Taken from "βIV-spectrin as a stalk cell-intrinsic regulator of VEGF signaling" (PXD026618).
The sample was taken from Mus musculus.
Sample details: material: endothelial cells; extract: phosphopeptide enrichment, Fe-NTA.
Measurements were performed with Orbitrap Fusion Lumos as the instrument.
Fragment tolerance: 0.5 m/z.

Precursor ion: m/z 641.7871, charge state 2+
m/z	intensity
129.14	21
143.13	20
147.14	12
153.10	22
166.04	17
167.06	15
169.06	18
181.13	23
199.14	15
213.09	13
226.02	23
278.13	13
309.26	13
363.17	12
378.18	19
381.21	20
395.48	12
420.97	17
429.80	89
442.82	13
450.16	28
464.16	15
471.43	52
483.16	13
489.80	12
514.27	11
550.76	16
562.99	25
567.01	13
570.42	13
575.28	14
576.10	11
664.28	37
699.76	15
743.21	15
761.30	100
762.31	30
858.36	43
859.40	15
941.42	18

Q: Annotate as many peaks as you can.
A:
761.30	y7
429.80	y8^2
471.43	y9-H3PO4^2
858.36	y8
664.28	y6
762.31	y7 isotope
450.16	y4
226.02	b2-H2O
381.21	y7^2
941.42	y9-H3PO4
859.40	y8 isotope
363.17	y3

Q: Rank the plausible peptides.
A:
- ENT[Phospho]PPTLSSTR, probability 0.99

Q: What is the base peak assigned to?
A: m/z 761.30, ion y7, the last 7 residues (PTLSSTR), charge 1+.

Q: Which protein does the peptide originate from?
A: Ribonucleoside-diphosphate reductase subunit M2 (Rrm2, P11157), residues 31 to 41.

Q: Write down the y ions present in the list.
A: y3, y4, y6, y7 and y8.